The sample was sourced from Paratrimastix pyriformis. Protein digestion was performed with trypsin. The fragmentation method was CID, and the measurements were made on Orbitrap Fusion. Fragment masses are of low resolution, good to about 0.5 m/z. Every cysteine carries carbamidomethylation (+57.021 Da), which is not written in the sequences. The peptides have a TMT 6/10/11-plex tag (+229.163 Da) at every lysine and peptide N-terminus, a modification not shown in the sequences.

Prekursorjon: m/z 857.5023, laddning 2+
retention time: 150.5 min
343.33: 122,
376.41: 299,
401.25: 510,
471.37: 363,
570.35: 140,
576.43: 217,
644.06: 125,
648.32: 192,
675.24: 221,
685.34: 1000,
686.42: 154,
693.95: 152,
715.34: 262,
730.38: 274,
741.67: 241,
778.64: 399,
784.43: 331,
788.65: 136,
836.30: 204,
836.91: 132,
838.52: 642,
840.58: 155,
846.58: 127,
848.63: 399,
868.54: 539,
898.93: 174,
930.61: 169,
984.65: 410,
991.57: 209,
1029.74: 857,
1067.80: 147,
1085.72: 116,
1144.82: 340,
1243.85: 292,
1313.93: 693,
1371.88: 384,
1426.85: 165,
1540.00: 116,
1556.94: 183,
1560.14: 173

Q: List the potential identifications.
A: LQVDVAETIDLLR (confidence 99%)

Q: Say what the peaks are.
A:
y3 +LLR 401.25
y6 +TID 730.38
y8 +AE 930.61
y9 +V 1029.74
y10 +D 1144.82
y11 +V 1243.85
y12 +Q 1371.88
b1 +L 343.33
b2 +Q 471.37
b3 +V 570.35
b4 +D 685.34
b5 +V 784.43
b7 +AE 984.65
b8 +T 1085.72
b10 +ID 1313.93
b11 +L 1426.85
b12 +L 1540.00
b6-NH3 838.52
b8-H2O 1067.80
parent-H2O²⁺ 848.63
b4+i 686.42

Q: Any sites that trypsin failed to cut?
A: There are none.